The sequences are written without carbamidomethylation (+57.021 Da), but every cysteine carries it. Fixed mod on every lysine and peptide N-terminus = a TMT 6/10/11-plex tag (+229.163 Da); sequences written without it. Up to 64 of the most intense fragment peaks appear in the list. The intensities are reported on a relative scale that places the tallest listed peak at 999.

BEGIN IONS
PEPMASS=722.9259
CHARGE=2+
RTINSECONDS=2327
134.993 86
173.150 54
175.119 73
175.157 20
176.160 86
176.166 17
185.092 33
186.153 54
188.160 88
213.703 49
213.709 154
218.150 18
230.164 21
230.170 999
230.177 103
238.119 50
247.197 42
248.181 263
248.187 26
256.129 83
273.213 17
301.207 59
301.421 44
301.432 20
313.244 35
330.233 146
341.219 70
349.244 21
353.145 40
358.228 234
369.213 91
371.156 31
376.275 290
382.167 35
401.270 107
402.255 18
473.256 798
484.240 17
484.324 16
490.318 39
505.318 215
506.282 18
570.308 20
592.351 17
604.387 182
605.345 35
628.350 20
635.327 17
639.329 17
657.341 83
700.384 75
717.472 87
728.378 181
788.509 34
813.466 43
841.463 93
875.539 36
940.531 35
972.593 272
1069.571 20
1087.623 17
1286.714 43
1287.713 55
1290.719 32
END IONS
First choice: QDPSAIVEK
Reliability: 99%
Also possible: none found
PTMs: only the fixed ones | Theoretical neutral mass: 1443.8339 Da | Bond coverage: 8 of 8 | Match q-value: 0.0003 | From protein: Tumor necrosis factor receptor superfamily member 21 (Tnfrsf21, Q9EPU5) | Residues: 383-391 | Organism: Mus musculus | Neutral mass: 1443.837 Da
Fragment matches:
185.092 internal-PS
230.170 whole tag
238.119 internal-PSA-H2O
256.129 internal-PSA
330.233 a1
358.228 b1
369.213 internal-PSAI
371.156 internal-DPSA
376.275 y1
473.256 b2
505.318 y2
570.308 b3
604.387 y3
639.329 b4-H2O
657.341 b4
700.384 a5
717.472 y4
728.378 b5
788.509 y5
813.466 a6
841.463 b6
875.539 y6
940.531 b7
972.593 y7
1069.571 b8
1087.623 y8

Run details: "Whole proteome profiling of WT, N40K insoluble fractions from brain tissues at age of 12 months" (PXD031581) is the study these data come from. The sample was obtained from Mus musculus. Conditions of this sample: run type: fraction series; material: hippocampus; time: 12 months of age; extract: RIPA-insoluble fraction (8 M urea, 2% SDS); tmt mix: wild type and N40K transgenic; fraction: 34. The proteins were cleaved with trypsin. The instrument in this experiment was Q Exactive HF; ions were fragmented by HCD.